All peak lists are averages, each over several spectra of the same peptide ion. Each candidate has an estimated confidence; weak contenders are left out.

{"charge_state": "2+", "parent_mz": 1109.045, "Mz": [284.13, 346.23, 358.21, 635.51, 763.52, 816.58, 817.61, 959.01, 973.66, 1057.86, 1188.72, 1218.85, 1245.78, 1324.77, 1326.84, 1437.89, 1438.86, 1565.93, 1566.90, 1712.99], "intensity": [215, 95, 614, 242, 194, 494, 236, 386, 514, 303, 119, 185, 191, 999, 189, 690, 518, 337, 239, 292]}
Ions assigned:
m/z 816.58: y7
m/z 1324.77: y12
m/z 1437.89: y13 +L
m/z 1565.93: y14 +Q
m/z 1712.99: y15 +F
m/z 959.01: y17++ +GF
m/z 358.21: b3 +NWG
m/z 1245.78: b10
m/z 284.13: b2-NH3
m/z 635.51: b5-NH3
m/z 763.52: b6-NH3
m/z 817.61: y7 13C
m/z 1438.86: y13 13C
m/z 1566.90: y14 13C
Leading candidate: NWGFFQLTNHGVDEAVVQR [0.90]
PTMs: none
Elemental formula: C100H145N29O29
Share of listed intensity explained: 80%
Backbone bonds with an ion: 8 of 18

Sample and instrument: Species sampled: Zea mays. Tandem mass spectra were obtained by HCD. Fragments were measured at unit resolution, so match them within 0.5 m/z.